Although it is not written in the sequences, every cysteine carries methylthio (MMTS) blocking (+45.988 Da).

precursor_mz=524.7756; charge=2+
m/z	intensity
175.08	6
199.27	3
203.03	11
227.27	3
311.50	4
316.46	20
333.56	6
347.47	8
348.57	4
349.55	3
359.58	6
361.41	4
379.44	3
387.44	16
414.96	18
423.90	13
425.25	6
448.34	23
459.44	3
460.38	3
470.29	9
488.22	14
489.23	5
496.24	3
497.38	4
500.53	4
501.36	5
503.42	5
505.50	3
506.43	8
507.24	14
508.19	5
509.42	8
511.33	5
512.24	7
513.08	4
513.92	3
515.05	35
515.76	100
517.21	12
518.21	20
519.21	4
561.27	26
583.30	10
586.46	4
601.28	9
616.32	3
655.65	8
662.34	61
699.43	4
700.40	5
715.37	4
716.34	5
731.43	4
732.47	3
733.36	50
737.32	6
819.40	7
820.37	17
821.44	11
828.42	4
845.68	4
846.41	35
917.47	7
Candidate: MALATLDSAR
Estimated probability: 99%
Not ruled out: none
Elemental formula: C43H77N13O15S; Taxon: Bemisia tabaci
Peak identities:
175.08	6	unknown
199.27	3	unknown
203.03	11	b2
227.27	3	unknown
311.50	4	unknown
316.46	20	unknown
333.56	6	unknown
347.47	8	unknown
348.57	4	unknown
349.55	3	unknown
359.58	6	unknown
361.41	4	unknown
379.44	3	unknown
387.44	16	unknown
414.96	18	y8-H2O 2+
423.90	13	y8 2+
425.25	6	unknown
448.34	23	y4
459.44	3	unknown
460.38	3	unknown
470.29	9	b5-H2O
488.22	14	b5
489.23	5	b5 iso1
496.24	3	unknown
497.38	4	unknown
500.53	4	unknown
501.36	5	unknown
503.42	5	unknown
505.50	3	unknown
506.43	8	unknown
507.24	14	unknown
508.19	5	unknown
509.42	8	unknown
511.33	5	unknown
512.24	7	unknown
513.08	4	unknown
513.92	3	unknown
515.05	35	unknown
515.76	100	precursor-H2O 2+
517.21	12	unknown
518.21	20	unknown
519.21	4	unknown
561.27	26	y5
583.30	10	b6-H2O
586.46	4	unknown
601.28	9	b6
616.32	3	unknown
655.65	8	unknown
662.34	61	y6
699.43	4	unknown
700.40	5	unknown
715.37	4	y7-H2O
716.34	5	unknown
731.43	4	unknown
732.47	3	unknown
733.36	50	y7
737.32	6	unknown
819.40	7	unknown
820.37	17	unknown
821.44	11	unknown
828.42	4	y8-H2O
845.68	4	unknown
846.41	35	y8
917.47	7	y9

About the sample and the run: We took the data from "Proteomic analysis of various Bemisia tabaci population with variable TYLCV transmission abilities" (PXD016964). The sample under study is from Bemisia tabaci. Whole-body proteomes of nine laboratory-reared whitefly populations from two cryptic species (MEAM1 and MED) differing in their ability to transmit Tomato yellow leaf curl virus were compared. The aim was to find insect and bacterial symbiont proteins associated with efficient virus transmission, with three biological and three technical replicates per population. Sample conditions: material: whole adult insects; medium: cotton seedlings. Enzymatic digestion was performed using trypsin. The experiment used LTQ Orbitrap Velos as its mass spectrometer. Fragment m/z values are accurate only to about 0.5.